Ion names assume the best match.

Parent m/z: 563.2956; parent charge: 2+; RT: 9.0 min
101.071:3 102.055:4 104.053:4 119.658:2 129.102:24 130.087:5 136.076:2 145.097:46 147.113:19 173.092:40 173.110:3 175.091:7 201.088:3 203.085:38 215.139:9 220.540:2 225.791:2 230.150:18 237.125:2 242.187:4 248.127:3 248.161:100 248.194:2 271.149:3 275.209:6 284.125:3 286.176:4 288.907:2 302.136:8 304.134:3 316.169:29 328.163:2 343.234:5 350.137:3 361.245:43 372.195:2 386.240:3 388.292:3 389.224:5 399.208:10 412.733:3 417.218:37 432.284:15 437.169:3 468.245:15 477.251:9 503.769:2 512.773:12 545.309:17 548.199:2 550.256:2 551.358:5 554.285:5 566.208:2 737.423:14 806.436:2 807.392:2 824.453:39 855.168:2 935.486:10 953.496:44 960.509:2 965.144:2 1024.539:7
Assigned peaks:
mz,ion
102.055,immonium E
129.102,y1-H2O
130.087,y1-NH3
136.076,immonium Y
145.097,a2
147.113,y1
173.092,b2
201.088,int(AE)
242.187,int(LK)
275.209,y2
284.125,b3-H2O
302.136,b3
350.137,int(GEY)
388.292,y3
412.733,y7 2+
437.169,int(SGEY)
468.245,y8-H2O 2+
477.251,y8 2+
503.769,y9-H2O 2+
512.773,y9 2+
551.358,y4
554.285,precursor-H2O 2+
737.423,y6
806.436,y7-H2O
824.453,y7
935.486,y8-H2O
953.496,y8
1024.539,y9
Leading candidate: TAESGEYLKK
Est. probability: 99%
Modifications: none
Molecular formula: C49H80N12O18
Monoisotopic mass: 1124.5714 Da
Error: +4.7 ppm
Cleavages seen: 8 of 9
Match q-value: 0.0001
Protein: Archaeal Rqc2 homolog aRqcH (rqcH, Q6LYG3)
Protein's organism: Methanococcus maripaludis
Order not fixed by the main ion series: G5-E6

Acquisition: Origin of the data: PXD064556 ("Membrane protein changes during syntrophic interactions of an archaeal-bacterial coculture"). The study's record names Nitratidesulfovibrio vulgaris str. Hildenborough and Methanococcus maripaludis S2. Experimental condition: treatment: monoculture; material: whole cells; medium: CCMA medium, anaerobic, 37 °C; time: stationary phase. Protease: trypsin. Fragmentation: HCD; instrument: Orbitrap Exploris 480.